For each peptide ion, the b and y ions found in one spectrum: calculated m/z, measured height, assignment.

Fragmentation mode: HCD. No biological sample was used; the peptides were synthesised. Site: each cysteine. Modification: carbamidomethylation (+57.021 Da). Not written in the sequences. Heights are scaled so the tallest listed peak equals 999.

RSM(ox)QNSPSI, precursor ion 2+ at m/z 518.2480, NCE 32
```text
132.1019 / 140 y1
219.1339 / 124 y2
244.1404 / 21 b2
260.1208 / 11 b4++
316.1867 / 597 y3
317.1423 / 73 b5++
360.6583 / 345 b6++
391.1758 / 87 b3
403.2187 / 56 y4
409.1847 / 17 b7++
452.7007 / 23 b8++
519.2344 / 120 b4
633.2773 / 263 b5
720.3093 / 999 b6
817.3621 / 7 b7
904.3942 / 228 b8
```

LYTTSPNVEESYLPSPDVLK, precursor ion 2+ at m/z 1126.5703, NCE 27
```text
147.1128 / 33 y1
260.1969 / 56 y2
277.1547 / 156 b2
359.2653 / 39 y3
378.2024 / 114 b3
474.2922 / 7 y4
479.2500 / 16 b4
566.2820 / 72 b5
571.3450 / 192 y5
658.3770 / 55 y6
663.3348 / 6 b6
755.4298 / 999 y7
777.3777 / 16 b7
843.9329 / 276 y15++
868.5139 / 228 y8
876.4462 / 57 b8
887.4489 / 74 y16++
937.9727 / 13 y17++
988.4966 / 48 y18++
1005.4888 / 21 b9
1031.5771 / 89 y9
1070.0282 / 11 y19++
1118.6093 / 179 y10
1134.5314 / 19 b10
1221.5634 / 22 b11
1247.6519 / 119 y11
1376.6943 / 221 y12
1384.6267 / 21 b12
1475.7628 / 44 y13
1497.7108 / 35 b13
1589.8058 / 28 y14
1681.7955 / 6 b15
1686.8585 / 387 y15
1773.8905 / 72 y16
1874.9382 / 23 y17
1975.9858 / 14 y18
1992.9437 / 4 b18
```

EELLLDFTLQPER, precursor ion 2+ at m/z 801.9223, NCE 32
```text
175.1190 / 999 y1
259.0925 / 759 b2
372.1765 / 551 b3
401.2143 / 478 y3
485.2606 / 128 b4
529.2729 / 298 y4
642.3569 / 195 y5
743.4046 / 329 y6
890.4730 / 602 y7
961.4877 / 151 b8
1005.5000 / 735 y8
1118.5841 / 688 y9
1231.6681 / 396 y10
```

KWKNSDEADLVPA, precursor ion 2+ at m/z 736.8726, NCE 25
```text
187.1077 / 999 y2
286.1761 / 31 y3
315.1815 / 12 b2
443.2765 / 9 b3
480.2327 / 9 b8++
537.7462 / 67 b9++
594.2882 / 186 b10++
643.8224 / 268 b11++
692.3488 / 21 b12++
759.3784 / 15 b6
888.4210 / 15 b7
959.4581 / 15 b8
1074.4851 / 21 b9
1158.5637 / 15 y11
1187.5691 / 64 b10
1286.6376 / 476 b11
```

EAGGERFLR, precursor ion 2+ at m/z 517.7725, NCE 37
```text
175.1190 / 999 y1
201.0870 / 147 b2
258.1085 / 10 b3
288.2030 / 180 y2
296.1899 / 334 y4++
315.1299 / 16 b4
360.7112 / 25 y5++
389.2219 / 60 y6++
417.7327 / 155 y7++
435.2714 / 379 y3
444.1725 / 9 b5
453.2512 / 903 y8++
591.3726 / 20 y4
600.2736 / 126 b6
747.3420 / 116 b7
777.4366 / 13 y6
834.4581 / 47 y7
860.4261 / 183 b8
905.4952 / 18 y8
```

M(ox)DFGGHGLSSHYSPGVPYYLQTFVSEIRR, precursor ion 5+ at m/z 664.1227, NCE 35
```text
175.1190 / 599 y1
222.6557 / 57 y3++
263.0696 / 162 b2
380.2272 / 61 y6++
410.1380 / 60 b3
444.3041 / 76 y3
453.7614 / 113 y7++
504.2853 / 272 y8++
557.9666 / 98 y13+++
568.3146 / 419 y9++
571.7378 / 125 b11++
624.8566 / 649 y10++
653.2695 / 65 b12++
660.3787 / 148 y5
696.7855 / 244 b13++
706.3882 / 999 y11++
773.8226 / 279 b15++
787.9199 / 664 y12++
823.3568 / 212 b16++
836.4463 / 781 y13++
914.4912 / 75 y15++
963.0176 / 102 y16++
1006.5336 / 70 y17++
```

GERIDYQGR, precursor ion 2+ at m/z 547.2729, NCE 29
```text
175.1190 / 174 y1
187.0713 / 150 b2
232.1404 / 92 y2
343.1725 / 191 b3
360.1990 / 77 y3
367.6770 / 11 b6++
376.1903 / 34 y6++
454.2408 / 545 y7++
456.2565 / 44 b4
518.7621 / 13 y8++
523.2623 / 999 y4
571.2834 / 947 b5
638.2892 / 365 y5
734.3468 / 143 b6
751.3734 / 381 y6
862.4053 / 210 b7
919.4268 / 165 b8
```

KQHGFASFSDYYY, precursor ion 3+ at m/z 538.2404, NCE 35
```text
182.0812 / 999 y1
345.1445 / 76 y2
378.6930 / 25 b7++
394.2197 / 20 b3
452.2272 / 38 b8++
495.7432 / 29 b9++
553.2567 / 215 b10++
598.3096 / 29 b5
634.7884 / 34 b11++
669.3467 / 42 b6
756.3787 / 23 b7
903.4471 / 12 b8
1105.5061 / 79 b10
1268.5695 / 14 b11
```

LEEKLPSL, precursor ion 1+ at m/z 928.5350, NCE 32
```text
219.1339 / 27 y2
243.1339 / 367 b2
316.1867 / 220 y3
372.1765 / 286 b3
429.2708 / 93 y4
500.2715 / 267 b4
557.3657 / 29 y5
613.3555 / 999 b5
686.4083 / 12 y6
710.4083 / 21 b6
797.4404 / 6 b7
815.4509 / 6 y7
```

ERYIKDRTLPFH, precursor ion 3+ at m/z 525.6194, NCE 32
```text
156.0768 / 999 y1
286.1510 / 29 b2
303.1452 / 36 y2
385.7190 / 83 y6++
400.1979 / 43 y3
481.2643 / 68 b7++
531.7881 / 44 b8++
588.3302 / 134 b9++
636.8566 / 137 b10++
710.3908 / 612 b11++
805.4203 / 71 b6
```

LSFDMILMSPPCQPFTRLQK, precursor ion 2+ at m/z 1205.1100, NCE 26
```text
275.1714 / 54 y2
594.2592 / 239 b5
686.3637 / 175 y11++
707.3433 / 295 b6
795.4000 / 57 y13++
820.4274 / 251 b7
851.9420 / 84 y14++
889.5254 / 210 y7
908.4841 / 53 y15++
951.4678 / 72 b8
974.0043 / 173 y16++
1038.4999 / 202 b9
1105.0520 / 66 y18++
1274.6674 / 81 y10
1371.7202 / 999 y11
1458.7522 / 427 y12
1589.7927 / 198 y13
```

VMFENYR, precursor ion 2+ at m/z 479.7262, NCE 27
```text
175.1190 / 20 y1
231.1162 / 152 b2
338.1823 / 11 y2
364.6718 / 57 y5++
378.1846 / 9 b3
430.1920 / 38 y6++
452.2252 / 190 y3
581.2678 / 174 y4
728.3362 / 999 y5
859.3767 / 228 y6
```